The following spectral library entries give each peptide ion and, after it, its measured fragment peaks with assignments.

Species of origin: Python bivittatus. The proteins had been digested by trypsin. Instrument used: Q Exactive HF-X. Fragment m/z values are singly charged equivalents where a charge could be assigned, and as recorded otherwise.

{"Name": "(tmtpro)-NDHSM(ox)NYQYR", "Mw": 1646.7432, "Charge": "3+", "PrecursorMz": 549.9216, "peaks": [[110.0717,100,"imm. H"],[136.0759,15,"imm. Y"],[158.0925,5,"y1-NH3"],[175.1192,31,"y1"],[210.5345,20],[225.0984,7,"internal HS"],[253.0934,5,"internal DH"],[321.1560,8,"y2-NH3"],[323.2256,8],[338.1823,8,"y2"],[344.6877,4],[356.6883,4],[365.6935,12],[370.6858,12,"b4-H2O++"],[412.2036,5],[419.2573,9,"b1"],[449.2149,4,"y3-NH3"],[466.2412,9,"y3"],[478.2316,4],[510.7329,4],[516.7366,5],[516.9094,7],[522.5862,16],[534.2542,5],[534.2847,80,"b2"],[629.3048,14,"y4"],[643.3485,60,"a3"],[671.3430,34,"b3"],[726.3181,4,"y5-NH3"],[743.3472,37,"y5"],[758.3757,23,"b4"],[800.3662,4],[809.3637,4],[826.3840,38,"y6-CH4SO"],[895.4059,5],[896.3916,5],[913.4166,68,"y7-CH4SO"],[977.4194,6,"y7"],[1050.4734,6,"y8-CH4SO"],[1583.7526,13]]}
ID confidence: 99%

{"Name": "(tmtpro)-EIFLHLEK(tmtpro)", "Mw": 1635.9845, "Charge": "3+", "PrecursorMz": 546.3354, "peaks": [[110.0716,100,"imm. H"],[120.0810,19,"imm. F"],[136.0757,16],[175.1188,3],[223.1553,8,"internal LH-CO"],[230.1701,7],[233.0920,3],[233.1801,3],[251.1502,10,"internal LH"],[278.1135,3],[305.2141,6,"cleaved tag"],[388.2877,3],[434.2568,18,"b1"],[451.3198,24,"y1"],[519.3459,3,"a2"],[534.3572,2],[549.2820,2],[562.3527,6,"y2-H2O"],[566.3085,12],[580.3626,39,"y2"],[666.4142,7,"a3"],[693.4467,35,"y3"],[694.4094,61,"b3"],[713.3769,3],[779.4987,8,"a4"],[807.4937,64,"b4"],[814.4244,6],[830.5049,24,"y4"],[916.5565,5,"a5"],[928.4666,2],[943.5911,2,"y5"],[944.5510,16,"b5"],[1057.6357,4,"b6"],[1090.6536,7,"y6"],[1186.6779,3,"b7"],[1316.7133,2],[1324.7462,2],[1326.7543,2],[1475.8528,7],[1480.8684,14]]}
ID confidence: 99%

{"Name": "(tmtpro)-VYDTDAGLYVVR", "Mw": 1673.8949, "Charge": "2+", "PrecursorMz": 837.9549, "peaks": [[120.0811,8],[136.0757,12,"imm. Y"],[141.1023,7],[169.0972,9],[175.1190,20,"y1"],[230.1704,10],[233.1805,4],[240.1342,3],[257.1609,3,"y2-NH3"],[305.2146,13,"cleaved tag"],[323.2249,7],[376.2880,11,"a1"],[388.2879,5],[404.2830,21,"b1"],[451.3202,7],[503.3514,3],[567.3474,3,"b2"],[604.3978,3],[682.3734,9,"b3"],[687.4366,3],[706.4227,3,"y6"],[777.4621,55,"y7"],[892.4880,4,"y8"],[898.4485,11,"b5"],[993.5368,33,"y9"],[1026.5071,18,"b7"],[1108.5635,6,"y10"],[1139.5909,8,"b8"],[1271.6272,19,"y11"],[1302.6553,4,"b9"],[1370.6967,4],[1408.9016,8],[1442.7296,3],[1445.7394,6],[1496.7445,7],[1501.7596,16],[1513.7642,48],[1519.7836,100],[1544.7653,5],[1674.9016,73,"precursor"]]}
ID confidence: 99%

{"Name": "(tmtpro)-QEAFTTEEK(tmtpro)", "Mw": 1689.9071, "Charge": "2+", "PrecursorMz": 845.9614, "peaks": [[173.1495,2],[230.1702,17],[232.1768,2],[233.1802,5],[305.2143,9,"cleaved tag"],[388.2880,3],[405.2781,4,"a1"],[433.2731,16,"b1"],[451.3201,17,"y1"],[452.2832,2],[534.3209,3,"a2"],[550.3891,2],[551.3520,2],[562.3162,14,"b2"],[580.3627,10,"y2"],[605.3583,2,"a3"],[633.3531,15,"b3"],[709.4055,7,"y3"],[752.4261,4,"a4"],[780.4216,13,"b4"],[810.4531,9,"y4"],[836.9556,4,"precursor-H2O++"],[863.4579,2,"b5-H2O"],[881.4695,8,"b5"],[911.5008,11,"y5"],[964.5048,2,"b6-H2O"],[982.5167,3,"b6"],[1058.5687,7,"y6"],[1111.5581,6,"b7"],[1129.6060,7,"y7"],[1240.6010,7,"b8"],[1258.6479,6,"y8"],[1386.7098,3],[1461.7510,4],[1512.7592,3],[1517.7767,11],[1529.7758,22],[1534.7914,61],[1673.8914,5],[1690.9142,100,"precursor"]]}
ID confidence: 99%

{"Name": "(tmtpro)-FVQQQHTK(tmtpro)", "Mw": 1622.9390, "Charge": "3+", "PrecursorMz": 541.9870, "peaks": [[110.0717,100,"imm. H"],[146.0924,7],[221.1034,8,"internal HT-H2O"],[230.1703,14],[233.1803,8],[239.1139,15,"internal HT"],[240.0979,15],[257.1245,12,"internal QQ"],[305.2145,19,"cleaved tag"],[323.2251,10],[388.2885,10],[424.2882,11,"a1"],[451.3202,62,"y1"],[452.2831,74,"b1"],[523.3568,8,"a2"],[534.3571,7,"y2-H2O"],[535.9834,8,"precursor-H2O+++"],[551.3514,75,"b2"],[552.3684,89,"y2"],[562.3522,7],[568.3784,9],[671.4158,33,"y3-H2O"],[679.4102,75,"b3"],[689.4268,57,"y3"],[696.4364,7],[800.4581,14,"y4-NH3"],[807.4694,37,"b4"],[824.4946,11],[928.5199,7,"y5-NH3"],[935.5276,33,"b5"],[1072.5920,14,"b6"],[1284.6523,10],[1303.6689,11],[1427.7671,7],[1445.7906,24],[1450.8090,9],[1462.8065,21],[1467.8250,33],[1606.9240,14],[1623.9456,24,"precursor"]]}
ID confidence: 99%